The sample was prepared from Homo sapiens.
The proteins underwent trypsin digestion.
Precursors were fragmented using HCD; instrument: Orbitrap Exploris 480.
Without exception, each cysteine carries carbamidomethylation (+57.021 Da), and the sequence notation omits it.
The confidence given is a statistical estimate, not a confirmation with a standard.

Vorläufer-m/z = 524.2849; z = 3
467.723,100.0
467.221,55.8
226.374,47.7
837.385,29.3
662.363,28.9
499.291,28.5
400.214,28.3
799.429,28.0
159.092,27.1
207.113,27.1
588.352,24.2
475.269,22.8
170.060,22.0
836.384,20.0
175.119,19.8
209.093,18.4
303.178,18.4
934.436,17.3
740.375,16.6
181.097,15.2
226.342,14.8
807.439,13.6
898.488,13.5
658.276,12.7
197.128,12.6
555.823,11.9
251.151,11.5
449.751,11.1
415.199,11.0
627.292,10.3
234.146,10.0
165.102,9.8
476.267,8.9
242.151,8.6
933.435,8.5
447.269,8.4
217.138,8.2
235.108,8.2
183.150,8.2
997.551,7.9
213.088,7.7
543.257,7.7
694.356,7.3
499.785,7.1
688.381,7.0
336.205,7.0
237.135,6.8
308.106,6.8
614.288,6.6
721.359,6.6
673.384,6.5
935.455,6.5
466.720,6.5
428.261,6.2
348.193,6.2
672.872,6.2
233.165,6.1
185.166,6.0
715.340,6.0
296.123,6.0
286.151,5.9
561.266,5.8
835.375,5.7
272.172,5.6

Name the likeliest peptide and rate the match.
EPSFIVVHYAGPVR
ID confidence: 0.99

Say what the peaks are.
175.119  y1
209.093  b2-H2O
296.123  b3-H2O
336.205  internal-VVH
348.193  internal-SFI
400.214  y7^2
428.261  y4
449.751  y8^2
499.291  y5
555.823  y10^2
662.363  y6
672.872  y12^2
799.429  y7
898.488  y8
997.551  y9

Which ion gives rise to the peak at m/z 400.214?
The ion at m/z 400.214 is y7^2, corresponding to the last 7 residues (HYAGPVR), charge 2+.

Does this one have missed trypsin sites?
No site was missed.